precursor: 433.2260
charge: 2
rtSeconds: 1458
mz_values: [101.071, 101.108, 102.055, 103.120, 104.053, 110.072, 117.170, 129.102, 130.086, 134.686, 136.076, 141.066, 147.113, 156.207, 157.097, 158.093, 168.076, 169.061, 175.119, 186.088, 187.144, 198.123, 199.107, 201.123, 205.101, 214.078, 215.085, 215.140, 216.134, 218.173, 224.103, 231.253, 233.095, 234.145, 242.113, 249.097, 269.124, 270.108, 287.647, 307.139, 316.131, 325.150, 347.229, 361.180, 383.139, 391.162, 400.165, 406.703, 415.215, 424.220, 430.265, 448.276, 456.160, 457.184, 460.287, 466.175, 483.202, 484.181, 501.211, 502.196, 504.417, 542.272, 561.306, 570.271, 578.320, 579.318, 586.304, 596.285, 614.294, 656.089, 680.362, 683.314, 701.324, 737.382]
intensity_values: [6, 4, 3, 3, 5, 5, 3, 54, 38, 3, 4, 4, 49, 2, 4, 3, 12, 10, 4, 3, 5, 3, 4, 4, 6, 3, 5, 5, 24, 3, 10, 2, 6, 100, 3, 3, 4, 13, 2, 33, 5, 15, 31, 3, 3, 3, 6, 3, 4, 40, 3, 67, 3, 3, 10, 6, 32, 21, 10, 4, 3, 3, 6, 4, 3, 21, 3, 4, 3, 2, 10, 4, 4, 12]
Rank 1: QGTMTLSK
ID confidence: secure
Modifications: none | Chemical formula: C35H64N10O13S | Calculated mass: 864.4375 Da | Share of listed intensity explained: 71% | Taxon: Homo sapiens | Observed mass: 864.437 Da | Order not shown by the fragments: none
Explained peaks:
m/z 101.071: a1
m/z 101.108: imm K
m/z 104.053: imm M
m/z 129.102: y1-H2O
m/z 130.086: y1-NH3
m/z 147.113: y1
m/z 158.093: a2
m/z 168.076: b2-H2O
m/z 169.061: b2-NH3
m/z 186.088: b2
m/z 187.144: TL-CO internal
m/z 201.123: LS internal
m/z 205.101: TM-CO internal
m/z 215.085: TM-H2O internal
m/z 215.140: TL internal
m/z 216.134: y2-H2O
m/z 233.095: TM internal
m/z 234.145: y2
m/z 269.124: b3-H2O
m/z 270.108: b3-NH3
m/z 347.229: y3
m/z 391.162: GTMT internal
m/z 400.165: b4-H2O
m/z 424.220: precursor-H2O^2+
m/z 430.265: y4-H2O
m/z 448.276: y4
m/z 501.211: b5-H2O
m/z 502.196: b5-NH3
m/z 561.306: y5-H2O
m/z 579.318: y5
m/z 614.294: b6-H2O
m/z 680.362: y6
m/z 701.324: b7-H2O
m/z 737.382: y7

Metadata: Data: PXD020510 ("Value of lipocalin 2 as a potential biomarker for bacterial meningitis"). The specimen is from Homo sapiens. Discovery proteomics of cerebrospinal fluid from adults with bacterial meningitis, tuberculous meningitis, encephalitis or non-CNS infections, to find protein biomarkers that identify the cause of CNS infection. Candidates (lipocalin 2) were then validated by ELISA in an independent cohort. Sample conditions: material: cerebrospinal fluid. The digestion used trypsin. Spectra were acquired on Q Exactive HF.